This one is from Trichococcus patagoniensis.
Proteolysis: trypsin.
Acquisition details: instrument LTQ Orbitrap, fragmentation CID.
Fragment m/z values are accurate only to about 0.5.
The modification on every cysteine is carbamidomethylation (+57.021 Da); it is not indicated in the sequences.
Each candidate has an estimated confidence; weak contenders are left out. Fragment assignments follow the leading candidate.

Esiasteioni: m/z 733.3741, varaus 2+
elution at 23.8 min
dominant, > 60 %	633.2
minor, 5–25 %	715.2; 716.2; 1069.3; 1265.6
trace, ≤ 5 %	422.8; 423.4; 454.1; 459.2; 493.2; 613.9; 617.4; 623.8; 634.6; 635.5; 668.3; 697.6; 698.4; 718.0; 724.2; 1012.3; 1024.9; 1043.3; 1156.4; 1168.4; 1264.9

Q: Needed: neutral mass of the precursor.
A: Evaluating 2 × (m/z − 1.00728) gives 1464.734 Da.

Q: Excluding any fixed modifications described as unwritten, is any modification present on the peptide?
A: Modifications to report: none.

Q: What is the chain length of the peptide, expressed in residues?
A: Residues: 13.

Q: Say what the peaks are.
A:
- 454.1: b5
- 633.2: y11^2
- 715.2: b7
- 1012.3: y8
- 1043.3: b10
- 1069.3: y9
- 1156.4: b11
- 1265.6: y11

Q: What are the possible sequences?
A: {"AEPVGCTNTILYK": "high, 99%"}

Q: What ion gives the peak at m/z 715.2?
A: The ion at m/z 715.2 is b7, corresponding to the first 7 residues (AEPVGCT), charge 1+.